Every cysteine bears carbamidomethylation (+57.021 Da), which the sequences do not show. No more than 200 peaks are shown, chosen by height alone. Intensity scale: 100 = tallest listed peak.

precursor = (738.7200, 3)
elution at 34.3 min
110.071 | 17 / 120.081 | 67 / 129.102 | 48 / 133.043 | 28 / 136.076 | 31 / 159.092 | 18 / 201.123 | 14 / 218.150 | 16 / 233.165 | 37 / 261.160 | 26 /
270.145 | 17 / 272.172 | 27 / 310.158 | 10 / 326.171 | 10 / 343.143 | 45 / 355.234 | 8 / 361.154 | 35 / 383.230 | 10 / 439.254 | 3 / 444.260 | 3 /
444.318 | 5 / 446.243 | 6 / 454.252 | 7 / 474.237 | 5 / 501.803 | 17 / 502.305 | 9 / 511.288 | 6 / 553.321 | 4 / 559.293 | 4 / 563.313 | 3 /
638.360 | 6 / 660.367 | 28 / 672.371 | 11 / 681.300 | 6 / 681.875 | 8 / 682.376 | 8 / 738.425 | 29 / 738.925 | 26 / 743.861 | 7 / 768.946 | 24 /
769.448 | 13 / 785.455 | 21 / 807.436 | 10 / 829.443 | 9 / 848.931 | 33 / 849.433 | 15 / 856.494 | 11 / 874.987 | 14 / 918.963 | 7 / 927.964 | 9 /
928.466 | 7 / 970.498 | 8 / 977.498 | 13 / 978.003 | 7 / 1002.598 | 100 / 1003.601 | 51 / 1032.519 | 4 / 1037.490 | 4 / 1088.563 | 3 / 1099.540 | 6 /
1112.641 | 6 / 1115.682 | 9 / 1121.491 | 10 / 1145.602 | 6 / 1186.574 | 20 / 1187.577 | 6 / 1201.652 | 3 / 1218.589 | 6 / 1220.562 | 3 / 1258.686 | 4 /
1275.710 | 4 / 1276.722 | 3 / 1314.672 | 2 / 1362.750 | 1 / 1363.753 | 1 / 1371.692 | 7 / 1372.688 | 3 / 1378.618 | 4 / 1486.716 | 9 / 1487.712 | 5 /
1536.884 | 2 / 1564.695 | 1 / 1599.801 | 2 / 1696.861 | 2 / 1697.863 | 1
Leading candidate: LFVGTPIDGKSEYFPTLSSR (prob. 0.99)
Calculated mass: 2213.1368 Da; Mass error: +0.6 ppm; Explained intensity: 34%; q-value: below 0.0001; Taxon: Homo sapiens; Precursor neutral mass: 2213.138 Da; Residues whose order the peaks leave open: L1-F2, G4-T5, T16-R20
Annotated peaks: 120.08 immonium F, 136.08 immonium Y, 233.17 a(2), 261.16 b(2), 326.17 int. PID, 444.26 y(4)-H2O, 511.29 int. PIDGK, 563.31 y(5), 660.37 y(6), 743.86 y(13)(2+), 807.44 y(7), 848.93 y(15)(2+), 849.43 y(15)(2+)+i, 918.96 y(17)-H2O(2+), 927.96 y(17)(2+), 928.47 y(17)(2+)+i, 970.50 y(8), 977.50 y(18)(2+), 978.00 y(18)(2+)+i, 1099.54 y(9), 1186.57 y(10), 1187.58 y(10)+i, 1314.67 y(11), 1371.69 y(12), 1372.69 y(12)+i, 1486.72 y(13), 1487.71 y(13)+i, 1599.80 y(14), 1696.86 y(15), 1697.86 y(15)+i

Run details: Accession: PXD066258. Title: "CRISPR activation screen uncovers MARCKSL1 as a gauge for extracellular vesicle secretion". The sample is from Homo sapiens. Protease: trypsin. Which fragmentation method? HCD.